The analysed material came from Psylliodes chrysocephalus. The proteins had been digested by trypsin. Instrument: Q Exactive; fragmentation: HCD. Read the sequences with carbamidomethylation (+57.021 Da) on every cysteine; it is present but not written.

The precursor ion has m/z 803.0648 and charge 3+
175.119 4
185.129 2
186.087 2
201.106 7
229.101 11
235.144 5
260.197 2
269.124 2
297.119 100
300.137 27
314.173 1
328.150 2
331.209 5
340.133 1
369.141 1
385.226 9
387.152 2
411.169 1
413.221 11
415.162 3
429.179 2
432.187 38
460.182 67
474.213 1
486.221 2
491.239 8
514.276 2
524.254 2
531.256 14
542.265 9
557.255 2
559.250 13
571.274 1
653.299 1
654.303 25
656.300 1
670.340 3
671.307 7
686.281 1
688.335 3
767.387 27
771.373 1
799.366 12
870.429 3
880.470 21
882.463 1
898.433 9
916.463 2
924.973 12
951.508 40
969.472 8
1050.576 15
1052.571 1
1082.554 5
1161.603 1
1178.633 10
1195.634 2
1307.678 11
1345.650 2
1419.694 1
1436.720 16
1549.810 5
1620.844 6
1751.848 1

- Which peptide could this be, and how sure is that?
  1. (pyro)-QGQYVPMAIEEQVAIIYCGVR (confidence 0.99)

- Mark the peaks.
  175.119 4 y1
185.129 2 AI internal
186.087 2 GQ internal
201.106 7 PM-CO internal
229.101 11 PM internal
235.144 5 unassigned
260.197 2 unassigned
269.124 2 a3
297.119 100 b3
300.137 27 PMA internal
314.173 1 AIE internal
328.150 2 unassigned
331.209 5 y3
340.133 1 unassigned
369.141 1 EEQ-H2O internal
385.226 9 unassigned
387.152 2 EEQ internal
411.169 1 unassigned
413.221 11 PMAI internal
415.162 3 unassigned
429.179 2 unassigned
432.187 38 a4
460.182 67 b4
474.213 1 y4-NH3
486.221 2 EEQV internal
491.239 8 y4
514.276 2 unassigned
524.254 2 unassigned
531.256 14 a5
542.265 9 PMAIE internal
557.255 2 unassigned
559.250 13 b5
571.274 1 unassigned
653.299 1 unassigned
654.303 25 y5
656.300 1 b6
670.340 3 unassigned
671.307 7 PMAIEE internal
686.281 1 unassigned
688.335 3 unassigned
767.387 27 y6
771.373 1 unassigned
799.366 12 unassigned
870.429 3 unassigned
880.470 21 y7
882.463 1 unassigned
898.433 9 unassigned
916.463 2 y16-NH3^2
924.973 12 y16^2
951.508 40 y8
969.472 8 unassigned
1050.576 15 y9
1052.571 1 unassigned
1082.554 5 unassigned
1161.603 1 y10-NH3
1178.633 10 y10
1195.634 2 unassigned
1307.678 11 y11
1345.650 2 unassigned
1419.694 1 y12-NH3
1436.720 16 y12
1549.810 5 y13
1620.844 6 y14
1751.848 1 unassigned

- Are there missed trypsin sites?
  It has none.

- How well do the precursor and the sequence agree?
  m/z calculated: 803.0643. Resulting error: +0.6 ppm.

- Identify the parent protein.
  ATP synthase subunit alpha (PSYICH_LOCUS15136, A0A9P0DC57), residues 471 to 491.

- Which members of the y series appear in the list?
  y1, y3, y4, y5, y6, y7, y8, y9, y10, y11, y12, y13, y14 and y16.